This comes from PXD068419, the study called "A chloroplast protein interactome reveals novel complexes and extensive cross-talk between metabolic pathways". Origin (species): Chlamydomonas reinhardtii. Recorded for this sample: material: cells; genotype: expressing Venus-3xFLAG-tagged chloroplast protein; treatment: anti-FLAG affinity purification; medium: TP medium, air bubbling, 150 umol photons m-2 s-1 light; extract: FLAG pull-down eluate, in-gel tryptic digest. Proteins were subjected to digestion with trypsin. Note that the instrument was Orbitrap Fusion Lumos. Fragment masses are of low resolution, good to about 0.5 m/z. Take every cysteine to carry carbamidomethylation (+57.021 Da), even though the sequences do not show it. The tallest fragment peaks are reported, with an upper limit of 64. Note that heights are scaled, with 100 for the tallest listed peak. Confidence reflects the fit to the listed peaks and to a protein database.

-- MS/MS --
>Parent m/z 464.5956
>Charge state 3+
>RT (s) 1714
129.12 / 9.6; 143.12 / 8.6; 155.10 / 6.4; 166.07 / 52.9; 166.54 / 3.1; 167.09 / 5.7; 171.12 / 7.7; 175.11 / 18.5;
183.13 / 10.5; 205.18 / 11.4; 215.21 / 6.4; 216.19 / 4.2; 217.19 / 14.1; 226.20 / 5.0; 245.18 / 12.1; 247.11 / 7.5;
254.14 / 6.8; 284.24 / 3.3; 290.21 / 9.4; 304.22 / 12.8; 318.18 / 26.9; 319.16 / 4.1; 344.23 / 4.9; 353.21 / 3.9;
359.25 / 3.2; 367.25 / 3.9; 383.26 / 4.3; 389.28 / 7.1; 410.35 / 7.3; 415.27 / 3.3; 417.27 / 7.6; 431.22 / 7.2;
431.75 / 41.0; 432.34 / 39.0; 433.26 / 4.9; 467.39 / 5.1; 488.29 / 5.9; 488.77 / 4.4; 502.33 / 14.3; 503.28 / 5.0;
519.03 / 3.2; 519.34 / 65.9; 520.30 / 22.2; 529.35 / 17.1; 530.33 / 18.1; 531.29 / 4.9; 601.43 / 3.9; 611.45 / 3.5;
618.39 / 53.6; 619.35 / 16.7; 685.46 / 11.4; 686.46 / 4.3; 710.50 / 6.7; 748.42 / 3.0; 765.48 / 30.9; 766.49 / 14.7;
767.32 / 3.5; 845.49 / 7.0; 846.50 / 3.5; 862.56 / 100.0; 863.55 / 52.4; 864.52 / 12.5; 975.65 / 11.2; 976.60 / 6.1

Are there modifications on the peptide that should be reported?
The answer is yes: oxidation on M2.

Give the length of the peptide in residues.
A total of 12 residues.

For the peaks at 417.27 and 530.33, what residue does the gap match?
The observed gap, 113.06, agrees with the residue mass of leucine or isoleucine (L/I), 113.08.

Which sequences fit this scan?
VM(ox)GLLPFVSKER
Confidence in the match: 99%
Not ruled out: none close

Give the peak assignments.
175.11 is y1 +R; 432.34 is y3 +KE; 519.34 is y4 +S; 618.39 is y5 +V; 765.48 is y6 +F; 383.26 is y6^2+; 862.56 is y7 +P; 431.75 is y7^2+; 975.65 is y8 +L; 488.29 is y8^2+; 247.11 is b2 +VM(ox); 417.27 is b4 +GL; 530.33 is b5 +L; 415.27 is y3-NH3; 748.42 is y6-NH3; 389.28 is a4; 304.22 is y2 or b3; 502.33 is y4-NH3 or a5; 433.26 is y3 M+1; 520.30 is y4 M+1; 531.29 is b5 M+1; 619.35 is y5 M+1; 766.49 is y6 M+1; 863.55 is y7 M+1; 976.60 is y8 M+1

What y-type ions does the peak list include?
y1, y3, y4, y5, y6, y7 and y8.